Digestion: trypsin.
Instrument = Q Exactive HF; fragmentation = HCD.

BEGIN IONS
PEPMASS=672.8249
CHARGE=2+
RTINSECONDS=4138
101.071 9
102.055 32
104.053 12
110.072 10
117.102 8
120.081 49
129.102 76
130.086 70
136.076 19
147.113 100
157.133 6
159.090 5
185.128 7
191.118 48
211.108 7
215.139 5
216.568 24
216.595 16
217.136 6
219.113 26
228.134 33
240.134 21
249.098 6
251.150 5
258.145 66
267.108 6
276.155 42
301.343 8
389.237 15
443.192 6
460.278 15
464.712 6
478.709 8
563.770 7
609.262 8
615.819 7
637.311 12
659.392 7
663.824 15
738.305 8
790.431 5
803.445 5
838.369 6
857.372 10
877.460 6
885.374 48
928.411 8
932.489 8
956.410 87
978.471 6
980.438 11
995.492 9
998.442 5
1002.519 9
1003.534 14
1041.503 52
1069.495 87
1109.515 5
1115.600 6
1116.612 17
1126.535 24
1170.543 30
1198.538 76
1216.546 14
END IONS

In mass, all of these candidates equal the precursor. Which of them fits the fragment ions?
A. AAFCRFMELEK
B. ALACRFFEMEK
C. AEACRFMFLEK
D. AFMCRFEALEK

D fits best.

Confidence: 0.99
Peaks accounted for: 102.055 immonium E, 104.053 immonium M, 120.081 immonium F, 129.102 y1-H2O, 130.086 y1-NH3, 147.113 y1, 157.133 internal AL-CO, 185.128 internal AL, 191.118 a2, 219.113 b2, 258.145 y2-H2O, 276.155 y2, 389.237 y3, 443.192 b7++, 460.278 y4, 478.709 b8++, 563.770 y9++, 609.262 b5, 637.311 y10++, 663.824 prec-H2O++, 885.374 b7, 928.411 a8, 956.410 b8, 978.471 y8-NH3, 995.492 y8, 1041.503 a9, 1069.495 b9, 1109.515 y9-NH3, 1126.535 y9, 1170.543 a10, 1198.538 b10